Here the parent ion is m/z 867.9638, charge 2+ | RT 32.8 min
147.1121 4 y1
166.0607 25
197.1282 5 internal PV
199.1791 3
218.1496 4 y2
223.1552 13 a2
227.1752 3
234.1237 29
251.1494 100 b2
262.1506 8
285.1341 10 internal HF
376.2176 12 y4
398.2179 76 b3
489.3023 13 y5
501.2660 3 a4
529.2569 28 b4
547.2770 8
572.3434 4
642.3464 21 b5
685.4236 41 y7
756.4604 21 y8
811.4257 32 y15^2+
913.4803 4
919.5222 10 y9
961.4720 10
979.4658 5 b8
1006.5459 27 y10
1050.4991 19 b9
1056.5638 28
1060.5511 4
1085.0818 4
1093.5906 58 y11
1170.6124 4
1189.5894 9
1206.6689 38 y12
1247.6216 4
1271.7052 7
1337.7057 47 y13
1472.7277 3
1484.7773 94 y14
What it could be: {"IHFMLSSYAPVISAAK": "99%"}
Mods: none
Molecular formula: C81H127N19O21S
Calculated monoisotopic mass: 1733.9175 Da
Precursor error: -2.5 ppm
Explained intensity: 81%
Residues whose order the peaks leave open: P10-V11, S13-A14

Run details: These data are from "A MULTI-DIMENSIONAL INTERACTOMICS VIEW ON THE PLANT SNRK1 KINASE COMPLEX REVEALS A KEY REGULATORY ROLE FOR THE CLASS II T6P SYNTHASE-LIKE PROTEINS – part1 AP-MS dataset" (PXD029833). Sample organism: Arabidopsis thaliana. Proteins were cut into peptides with trypsin.